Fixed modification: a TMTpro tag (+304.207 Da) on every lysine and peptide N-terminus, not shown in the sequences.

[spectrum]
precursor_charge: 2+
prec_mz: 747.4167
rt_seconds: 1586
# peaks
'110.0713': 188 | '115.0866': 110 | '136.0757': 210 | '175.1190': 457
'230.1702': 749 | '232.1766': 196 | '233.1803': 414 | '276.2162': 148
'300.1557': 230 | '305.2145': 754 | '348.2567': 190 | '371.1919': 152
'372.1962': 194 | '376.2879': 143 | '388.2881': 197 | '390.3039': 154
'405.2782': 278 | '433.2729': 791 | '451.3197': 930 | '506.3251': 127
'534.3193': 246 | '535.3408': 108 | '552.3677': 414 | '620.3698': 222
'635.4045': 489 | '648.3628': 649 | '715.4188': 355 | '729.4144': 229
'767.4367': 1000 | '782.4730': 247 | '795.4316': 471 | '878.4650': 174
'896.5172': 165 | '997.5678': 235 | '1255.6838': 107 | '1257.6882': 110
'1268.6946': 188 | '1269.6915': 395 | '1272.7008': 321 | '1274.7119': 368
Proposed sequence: QTNFM[Oxidation]TK (99%)
Modifications: oxidation on M5
Formula: C53[13C]14H110N12[15N]4O19S
Theoretical neutral mass: 1492.8205 Da
Share of listed intensity explained: 58%
Bond coverage: 6 of 6
Organism: Homo sapiens
Peak labels:
| m/z | ion |
|---|---|
| 451.3197 | y_1 |
| 552.3677 | y_2 |
| 433.2729 | b_1 |
| 534.3193 | b_2 |
| 648.3628 | b_3 |
| 795.4316 | b_4 |
| 535.3408 | y_2-NH3 |
| 635.4045 | y_3-CH4SO |
| 782.4730 | y_4-CH4SO |
| 896.5172 | y_5-CH4SO |
| 997.5678 | y_6-CH4SO |
| 878.4650 | b_5-CH4SO |
| 405.2782 | a_1 |
| 506.3251 | a_2 |
| 620.3698 | a_3 |
| 767.4367 | a_4 |
| 715.4188 | prec-CH4SO²⁺ |
| 305.2145 | intact tag |

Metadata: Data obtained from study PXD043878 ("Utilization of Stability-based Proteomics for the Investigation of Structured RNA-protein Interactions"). Sample source (organism): Homo sapiens. Recorded for this sample: strain: LNCaP; material: nuclear lysate. The protease here was trypsin. MS instrument: Orbitrap Exploris 480 | fragmentation: HCD.